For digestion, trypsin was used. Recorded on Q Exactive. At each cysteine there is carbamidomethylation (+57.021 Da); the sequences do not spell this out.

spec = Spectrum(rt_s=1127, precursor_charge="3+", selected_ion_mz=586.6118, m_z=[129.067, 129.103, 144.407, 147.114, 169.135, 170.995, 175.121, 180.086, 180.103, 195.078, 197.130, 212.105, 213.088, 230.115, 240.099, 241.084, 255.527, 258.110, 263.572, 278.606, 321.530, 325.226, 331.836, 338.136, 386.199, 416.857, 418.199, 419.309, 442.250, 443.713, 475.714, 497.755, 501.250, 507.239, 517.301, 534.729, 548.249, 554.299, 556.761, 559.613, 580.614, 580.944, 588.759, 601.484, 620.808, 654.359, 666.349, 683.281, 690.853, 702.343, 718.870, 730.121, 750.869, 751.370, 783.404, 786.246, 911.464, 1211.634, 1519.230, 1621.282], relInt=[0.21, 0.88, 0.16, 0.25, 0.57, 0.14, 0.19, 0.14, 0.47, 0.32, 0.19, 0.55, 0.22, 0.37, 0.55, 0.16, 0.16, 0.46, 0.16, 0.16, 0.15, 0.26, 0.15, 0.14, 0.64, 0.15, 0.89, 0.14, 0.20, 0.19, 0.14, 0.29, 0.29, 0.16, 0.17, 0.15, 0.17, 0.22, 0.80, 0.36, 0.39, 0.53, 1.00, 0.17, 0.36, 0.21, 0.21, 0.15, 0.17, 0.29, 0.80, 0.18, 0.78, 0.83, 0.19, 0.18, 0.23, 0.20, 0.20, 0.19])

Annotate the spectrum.
175.12	y1
230.12	a2
240.10	b2-H2O
241.08	b2-NH3
258.11	b2
325.23	int PVK
338.14	b3-NH3
386.20	y7-CH4SO^2
418.20	y7^2
443.71	y8-CH4SO^2
475.71	y8^2
507.24	y4
556.76	y10-CH4SO^2
580.61	p-H2O^3
580.94	p-NH3^3
588.76	y10^2
666.35	int PVKPED
702.34	y12^2
718.87	y13-CH4SO^2
750.87	y13^2
751.37	y13^2 iso1

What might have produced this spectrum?
QEPVKPEDGRDM[+15.9949]ANR
Chance of being right: 99%

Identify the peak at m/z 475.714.
You are looking at y8^2 at m/z 475.714, which corresponds to the last 8 residues (DGRDMANR), charge 2+.